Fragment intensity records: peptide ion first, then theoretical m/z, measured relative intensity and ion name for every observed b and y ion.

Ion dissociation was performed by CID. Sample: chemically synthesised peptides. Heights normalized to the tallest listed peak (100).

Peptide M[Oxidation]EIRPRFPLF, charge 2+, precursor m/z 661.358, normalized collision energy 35
MZ 277.085 INT 1 b2; MZ 279.170 INT 1 y2; MZ 376.223 INT 3 y3
MZ 390.169 INT 2 b3; MZ 400.216 INT 4 b6^2+; MZ 466.777 INT 2 y7^2+
MZ 473.750 INT 9 b7^2+; MZ 522.276 INT 3 b8^2+; MZ 523.292 INT 100 y4
MZ 546.270 INT 8 b4; MZ 578.818 INT 10 b9^2+; MZ 587.840 INT 19 y9^2+
MZ 643.323 INT 62 b5; MZ 679.393 INT 1 y5; MZ 776.445 INT 14 y6
MZ 799.424 INT 4 b6; MZ 932.547 INT 2 y7; MZ 1045.630 INT 3 y8
MZ 1174.673 INT 1 y9

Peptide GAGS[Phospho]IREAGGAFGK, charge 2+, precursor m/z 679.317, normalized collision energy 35
MZ 204.134 INT 7 y2; MZ 304.164 INT 5 y7^2+; MZ 351.203 INT 30 y3
MZ 353.086 INT 5 b4; MZ 368.685 INT 13 y8^2+; MZ 376.160 INT 3 b7^2+
MZ 411.679 INT 11 b8^2+; MZ 422.240 INT 6 y4; MZ 440.190 INT 8 b9^2+
MZ 446.735 INT 9 y9^2+; MZ 466.170 INT 22 b5; MZ 468.700 INT 5 b10^2+
MZ 479.261 INT 10 y5; MZ 503.277 INT 78 y10^2+; MZ 504.219 INT 8 b11^2+
MZ 536.283 INT 14 y6; MZ 577.753 INT 12 b12^2+; MZ 586.777 INT 41 y11^2+
MZ 606.264 INT 8 b13^2+; MZ 607.320 INT 27 y7; MZ 615.287 INT 92 y12^2+
MZ 622.271 INT 100 b6; MZ 650.806 INT 93 y13^2+; MZ 736.362 INT 15 y8
MZ 751.313 INT 27 b7; MZ 822.351 INT 12 b8; MZ 879.372 INT 10 b9
MZ 892.464 INT 29 y9; MZ 936.393 INT 4 b10; MZ 1005.548 INT 23 y10
MZ 1007.431 INT 12 b11; MZ 1154.499 INT 12 b12; MZ 1211.521 INT 10 b13
MZ 1229.567 INT 8 y12

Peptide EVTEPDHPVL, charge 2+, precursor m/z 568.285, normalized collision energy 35
MZ 229.118 INT 4 b2; MZ 231.170 INT 8 y2; MZ 328.223 INT 3 y3
MZ 330.166 INT 2 b3; MZ 453.204 INT 1 b8^2+; MZ 454.230 INT 12 y8^2+
MZ 459.209 INT 6 b4; MZ 465.282 INT 2 y4; MZ 502.738 INT 16 b9^2+
MZ 503.764 INT 9 y9^2+; MZ 580.309 INT 1 y5; MZ 677.362 INT 100 y6
MZ 806.404 INT 9 y7; MZ 907.452 INT 17 y8

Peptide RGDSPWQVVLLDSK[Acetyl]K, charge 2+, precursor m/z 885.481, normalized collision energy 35
MZ 317.218 INT 12 y2; MZ 329.157 INT 24 b3; MZ 404.250 INT 43 y3
MZ 414.193 INT 3 b7^2+; MZ 416.189 INT 8 b4; MZ 463.728 INT 4 b8^2+
MZ 472.295 INT 2 y8^2+; MZ 513.242 INT 10 b5; MZ 519.277 INT 27 y4
MZ 536.324 INT 1 y9^2+; MZ 569.804 INT 7 b10^2+; MZ 626.346 INT 4 b11^2+
MZ 629.364 INT 2 y10^2+; MZ 632.361 INT 24 y5; MZ 677.890 INT 1 y11^2+
MZ 683.859 INT 3 b12^2+; MZ 699.321 INT 11 b6; MZ 721.406 INT 5 y12^2+
MZ 727.375 INT 6 b13^2+; MZ 745.445 INT 41 y6; MZ 778.920 INT 10 y13^2+
MZ 807.430 INT 6 y14^2+; MZ 812.428 INT 10 b14^2+; MZ 827.379 INT 22 b7
MZ 844.514 INT 43 y7; MZ 926.448 INT 48 b8; MZ 943.582 INT 11 y8
MZ 1025.516 INT 54 b9; MZ 1071.641 INT 8 y9; MZ 1138.600 INT 51 b10
MZ 1251.684 INT 57 b11; MZ 1257.720 INT 1 y10; MZ 1354.773 INT 8 y11
MZ 1366.711 INT 100 b12; MZ 1441.805 INT 42 y12; MZ 1453.743 INT 16 b13
MZ 1556.832 INT 1 y13; MZ 1613.853 INT 3 y14; MZ 1623.849 INT 29 b14

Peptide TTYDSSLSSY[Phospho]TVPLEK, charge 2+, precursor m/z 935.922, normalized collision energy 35
MZ 276.155 INT 2 y2; MZ 389.239 INT 1 y3; MZ 481.193 INT 2 b4
MZ 486.292 INT 100 y4; MZ 568.225 INT 4 b5; MZ 585.361 INT 7 y5
MZ 608.797 INT 1 y10^2+; MZ 652.313 INT 2 y11^2+; MZ 655.257 INT 2 b6
MZ 686.408 INT 8 y6; MZ 695.829 INT 2 y12^2+; MZ 753.342 INT 4 y13^2+
MZ 768.341 INT 6 b7; MZ 834.874 INT 13 y14^2+; MZ 855.373 INT 8 b8
MZ 885.398 INT 1 y15^2+; MZ 929.438 INT 1 y7; MZ 1016.470 INT 13 y8
MZ 1103.502 INT 42 y9; MZ 1185.435 INT 2 b10; MZ 1216.586 INT 10 y10
MZ 1286.482 INT 7 b11; MZ 1303.618 INT 5 y11; MZ 1385.551 INT 35 b12
MZ 1390.650 INT 6 y12; MZ 1482.604 INT 1 b13; MZ 1505.677 INT 3 y13
MZ 1595.688 INT 3 b14; MZ 1668.740 INT 1 y14; MZ 1724.730 INT 4 b15

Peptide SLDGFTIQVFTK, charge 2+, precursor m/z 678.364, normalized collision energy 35
MZ 201.123 INT 5 b2; MZ 248.160 INT 11 y2; MZ 316.150 INT 10 b3
MZ 373.172 INT 4 b4; MZ 395.229 INT 31 y3; MZ 418.747 INT 1 y7^2+
MZ 492.282 INT 9 y8^2+; MZ 494.297 INT 29 y4; MZ 520.240 INT 15 b5
MZ 520.792 INT 4 y9^2+; MZ 578.306 INT 16 y10^2+; MZ 621.288 INT 12 b6
MZ 622.356 INT 51 y5; MZ 634.848 INT 2 y11^2+; MZ 734.372 INT 8 b7
MZ 735.440 INT 42 y6; MZ 836.488 INT 100 y7; MZ 862.430 INT 12 b8
MZ 961.499 INT 19 b9; MZ 983.556 INT 18 y8; MZ 1040.578 INT 29 y9
MZ 1108.567 INT 13 b10; MZ 1155.604 INT 62 y10; MZ 1209.615 INT 7 b11

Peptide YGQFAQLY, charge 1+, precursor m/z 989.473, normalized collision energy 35
MZ 349.151 INT 5 b3; MZ 423.224 INT 4 y3; MZ 494.261 INT 2 y4
MZ 496.219 INT 4 b4; MZ 567.256 INT 12 b5; MZ 641.329 INT 4 y5
MZ 695.315 INT 30 b6; MZ 769.388 INT 3 y6; MZ 808.399 INT 100 b7
MZ 826.409 INT 2 y7

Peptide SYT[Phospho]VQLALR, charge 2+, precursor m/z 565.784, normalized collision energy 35
MZ 175.119 INT 6 y1; MZ 251.103 INT 14 b2; MZ 288.203 INT 21 y2
MZ 300.695 INT 2 y5^2+; MZ 350.229 INT 1 y6^2+; MZ 359.240 INT 30 y3
MZ 432.117 INT 15 b3; MZ 472.324 INT 44 y4; MZ 522.268 INT 5 y8^2+
MZ 531.185 INT 10 b4; MZ 600.383 INT 100 y5; MZ 659.244 INT 10 b5
MZ 699.451 INT 19 y6; MZ 772.328 INT 5 b6; MZ 843.365 INT 5 b7
MZ 880.465 INT 38 y7; MZ 956.449 INT 5 b8

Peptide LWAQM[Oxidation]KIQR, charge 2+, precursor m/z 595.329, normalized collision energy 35
MZ 175.119 INT 7 y1; MZ 272.682 INT 21 y4^2+; MZ 300.171 INT 43 b2
MZ 303.178 INT 21 y2; MZ 346.200 INT 7 y5^2+; MZ 371.208 INT 7 b3
MZ 416.262 INT 36 y3; MZ 445.747 INT 93 y7^2+; MZ 499.266 INT 21 b4
MZ 508.273 INT 14 b8^2+; MZ 538.787 INT 79 y8^2+; MZ 544.357 INT 50 y4
MZ 646.302 INT 14 b5; MZ 691.392 INT 29 y5; MZ 774.397 INT 14 b6
MZ 819.451 INT 36 y6; MZ 887.481 INT 29 b7; MZ 890.488 INT 100 y7
MZ 1015.539 INT 21 b8

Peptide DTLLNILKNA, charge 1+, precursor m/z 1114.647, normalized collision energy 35
MZ 330.166 INT 1 b3; MZ 332.193 INT 3 y3; MZ 443.250 INT 5 b4
MZ 445.277 INT 12 y4; MZ 557.293 INT 13 b5; MZ 558.361 INT 7 y5
MZ 670.377 INT 61 b6; MZ 672.404 INT 14 y6; MZ 783.461 INT 41 b7
MZ 785.488 INT 7 y7; MZ 898.572 INT 6 y8; MZ 911.556 INT 6 b8
MZ 999.620 INT 32 y9; MZ 1025.599 INT 100 b9